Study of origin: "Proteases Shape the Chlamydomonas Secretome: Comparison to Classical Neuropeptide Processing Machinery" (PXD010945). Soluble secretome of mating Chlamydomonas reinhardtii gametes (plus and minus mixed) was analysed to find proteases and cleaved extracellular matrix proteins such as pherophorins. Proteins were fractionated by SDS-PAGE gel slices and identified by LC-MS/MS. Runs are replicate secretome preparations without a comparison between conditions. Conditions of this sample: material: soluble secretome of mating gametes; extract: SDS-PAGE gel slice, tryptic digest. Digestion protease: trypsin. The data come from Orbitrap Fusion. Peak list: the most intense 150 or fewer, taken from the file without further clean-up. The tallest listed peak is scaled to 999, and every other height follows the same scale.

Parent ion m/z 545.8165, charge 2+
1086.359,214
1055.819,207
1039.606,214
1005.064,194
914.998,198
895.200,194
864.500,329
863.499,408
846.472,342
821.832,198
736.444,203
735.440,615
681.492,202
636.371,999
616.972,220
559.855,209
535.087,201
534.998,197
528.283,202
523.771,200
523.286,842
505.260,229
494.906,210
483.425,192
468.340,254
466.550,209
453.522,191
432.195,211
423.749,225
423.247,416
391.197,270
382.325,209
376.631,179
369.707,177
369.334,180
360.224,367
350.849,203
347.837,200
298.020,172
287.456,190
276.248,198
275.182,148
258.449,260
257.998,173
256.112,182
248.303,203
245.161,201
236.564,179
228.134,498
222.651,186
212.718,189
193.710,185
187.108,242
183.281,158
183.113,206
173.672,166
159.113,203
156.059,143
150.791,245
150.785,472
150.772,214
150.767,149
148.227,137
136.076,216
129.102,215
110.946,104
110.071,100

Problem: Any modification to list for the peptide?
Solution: No.

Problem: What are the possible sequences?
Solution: AGVQVLYNVK
Confidence: 0.99
Also possible: n/a

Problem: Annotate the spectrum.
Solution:
360.224,y3
523.286,y4
636.371,y5
735.440,y6
863.499,y7
228.134,b3
129.102,y1-18
846.472,y7-17
391.197,internal LYN
136.076,immonium Y
736.444,y6+i
864.500,y7+i

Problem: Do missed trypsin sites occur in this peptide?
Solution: No, none.

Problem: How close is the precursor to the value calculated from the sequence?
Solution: Taking 545.8164 as the calculated m/z, the error equals +0.2 ppm.